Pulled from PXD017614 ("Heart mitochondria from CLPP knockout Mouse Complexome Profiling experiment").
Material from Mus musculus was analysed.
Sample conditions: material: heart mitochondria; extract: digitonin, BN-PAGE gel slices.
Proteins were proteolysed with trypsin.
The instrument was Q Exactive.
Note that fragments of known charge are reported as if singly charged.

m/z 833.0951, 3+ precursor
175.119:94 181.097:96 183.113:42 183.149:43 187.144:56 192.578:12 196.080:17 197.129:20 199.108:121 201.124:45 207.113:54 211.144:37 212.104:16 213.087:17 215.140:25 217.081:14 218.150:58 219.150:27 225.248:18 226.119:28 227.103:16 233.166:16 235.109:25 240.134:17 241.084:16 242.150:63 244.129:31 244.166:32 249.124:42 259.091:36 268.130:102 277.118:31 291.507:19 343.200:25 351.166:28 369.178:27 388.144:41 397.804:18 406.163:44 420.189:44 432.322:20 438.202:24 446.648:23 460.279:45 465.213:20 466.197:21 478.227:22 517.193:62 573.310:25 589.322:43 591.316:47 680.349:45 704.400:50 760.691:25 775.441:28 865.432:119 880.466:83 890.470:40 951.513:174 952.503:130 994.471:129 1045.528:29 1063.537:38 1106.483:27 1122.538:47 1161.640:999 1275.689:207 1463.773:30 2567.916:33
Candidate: YADKLIAEGTVTLQEFEEEIAK, high, 99%
Formula: C112H177N25O39
Theoretical neutral mass: 2496.2636 Da
Backbone bonds with an ion: 12 of 21
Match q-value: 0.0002
Protein match: 2-oxoglutarate dehydrogenase-like, mitochondrial (Ogdhl, E9Q7L0)
Precursor neutral mass: 2496.263 Da
Peak annotations: 201.124 y2-NH3, 207.113 a2, 218.150 y2, 235.109 b2, 343.200 internal TLQ, 406.163 internal EFE, 460.279 y4, 478.227 b4, 573.310 b5-H2O, 589.322 y5, 591.316 b5, 704.400 b6, 775.441 b7, 865.432 y7, 890.470 b16 2+, 994.471 y8, 1045.528 b10-NH3, 1122.538 y9